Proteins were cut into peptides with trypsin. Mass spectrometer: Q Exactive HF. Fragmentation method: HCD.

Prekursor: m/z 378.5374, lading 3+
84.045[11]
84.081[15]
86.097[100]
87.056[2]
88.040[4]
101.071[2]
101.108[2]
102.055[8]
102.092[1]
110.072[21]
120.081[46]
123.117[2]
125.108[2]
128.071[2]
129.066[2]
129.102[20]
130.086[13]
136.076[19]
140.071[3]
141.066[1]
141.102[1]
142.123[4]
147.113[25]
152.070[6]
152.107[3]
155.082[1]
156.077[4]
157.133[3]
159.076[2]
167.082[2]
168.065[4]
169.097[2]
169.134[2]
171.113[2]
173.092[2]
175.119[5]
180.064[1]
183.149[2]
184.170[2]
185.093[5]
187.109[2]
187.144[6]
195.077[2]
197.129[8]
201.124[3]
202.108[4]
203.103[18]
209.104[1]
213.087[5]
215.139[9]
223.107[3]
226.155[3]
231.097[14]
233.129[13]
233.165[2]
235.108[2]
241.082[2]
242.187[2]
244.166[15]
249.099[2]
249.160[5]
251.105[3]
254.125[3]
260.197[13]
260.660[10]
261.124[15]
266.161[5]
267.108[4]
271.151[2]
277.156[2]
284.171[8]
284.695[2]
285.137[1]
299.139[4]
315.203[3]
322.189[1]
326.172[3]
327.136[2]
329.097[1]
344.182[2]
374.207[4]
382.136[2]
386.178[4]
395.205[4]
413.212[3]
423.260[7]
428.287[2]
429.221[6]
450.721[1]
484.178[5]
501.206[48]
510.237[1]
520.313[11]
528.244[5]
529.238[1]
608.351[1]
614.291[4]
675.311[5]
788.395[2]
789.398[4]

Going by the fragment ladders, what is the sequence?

With a charge of 3+, the precursor at m/z 378.5374 amounts to 1132.590 Da as a neutral molecule.

The y-ion series, read from the C-terminus, with a start of 19.018 (water plus a proton):
y1 147.113: +128.095 = K
y2 260.197: +113.084 = L/I
y3 423.260: +163.063 = Y
y4 520.313: +97.053 = P
Gap between the last y ion and the whole peptide (MH+): 613.28 = an open gap

The b series goes from the N-terminus, and its starting value is a proton (1.007):
b2 271.151: +270.144 = a mass that would fit N + R
b3 386.178: +115.027 = D
b4 501.206: +115.028 = D
b5 614.291: +113.085 = L/I

Reading, N- to C-terminus: {270.144}DDLPYLK (unresolved stretches are given as masses). Leu and Ile weigh the same, so both are written L.

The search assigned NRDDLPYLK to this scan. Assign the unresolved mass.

NR accounts for the 270.144 gap (calc. 270.144).
Total: 1132.588 Da calculated, 1132.590 Da from the precursor.

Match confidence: 0.99
Assignments: 84.081 = imm(K-NH3); 86.097 = imm(L/I); 87.056 = a1; 88.040 = imm(D); 101.108 = imm(K); 129.102 = y1-H2O; 130.086 = y1-NH3; 136.076 = imm(Y); 147.113 = y1; 242.187 = y2-H2O; 251.105 = b4^2; 254.125 = b2-NH3; 260.197 = y2; 260.660 = y4^2; 271.151 = b2; 326.172 = internal DLP; 374.207 = internal LPY; 386.178 = b3; 423.260 = y3; 484.178 = b4-NH3; 501.206 = b4; 520.313 = y4; 614.291 = b5
Probable second peptide in the scan: LTELFDEHK, charge 3, m/z 377.86; its peaks: 215.139 = b2; 284.171 = y2; 344.182 = b3; 413.212 = y3; 528.244 = y4; 675.311 = y5; 788.395 = y6